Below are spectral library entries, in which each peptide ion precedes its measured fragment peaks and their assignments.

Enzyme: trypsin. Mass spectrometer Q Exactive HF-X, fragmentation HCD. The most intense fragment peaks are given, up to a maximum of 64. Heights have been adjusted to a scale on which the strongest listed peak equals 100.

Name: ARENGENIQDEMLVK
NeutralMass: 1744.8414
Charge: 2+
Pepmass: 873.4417
msms:
  101.072: 6  # immonium Q
  104.055: 22  # immonium M
  129.104: 51  # y1-H2O
  130.088: 37  # y1-NH3
  147.115: 100  # y1
  211.122: 10  # b2-NH3
  215.142: 5
  228.148: 7  # b2
  228.174: 13  # y2-H2O
  244.097: 9  # internal-EN
  245.080: 9  # internal-DE
  246.185: 86  # y2
  300.934: 15
  314.175: 7
  357.190: 6  # b3
  359.270: 38  # y3
  373.139: 11  # internal-QDE
  376.123: 9  # internal-DEM
  471.234: 7  # b4
  490.312: 32  # y4
  506.751: 6  # b9 2+
  564.266: 22  # b10 2+
  614.789: 12
  619.356: 48  # y5
  619.779: 7  # b11-H2O 2+
  620.258: 16
  620.773: 14
  628.787: 89  # b11 2+
  637.768: 5
  647.795: 7
  656.309: 13
  657.303: 22  # b6
  660.850: 8
  685.307: 7  # b12-H2O 2+
  685.797: 18  # b12-NH3 2+
  694.308: 32  # b12 2+
  734.387: 11  # y6
  736.853: 5
  742.344: 9  # b13-NH3 2+
  750.849: 15  # b13 2+
  751.357: 17  # y13-NH3 2+
  771.345: 16  # b7
  800.886: 5
  856.439: 17  # a8
  862.447: 8  # y7
  864.434: 10  # parent-H2O 2+
  864.930: 30  # parent-NH3 2+
  884.430: 26  # b8
  975.532: 5  # y8
  1012.492: 24  # b9
  1047.518: 6
  1089.582: 11  # y9
  1127.521: 55  # b10
  1176.560: 8
  1218.630: 5  # y10
  1256.567: 52  # b11
  1359.608: 8  # a12
  1387.606: 46  # b12
  1389.638: 13
  1472.717: 15
  1473.699: 7
  1500.694: 50  # b13
  1571.767: 9  # a14
  1599.762: 30  # b14
Assignment confidence: confident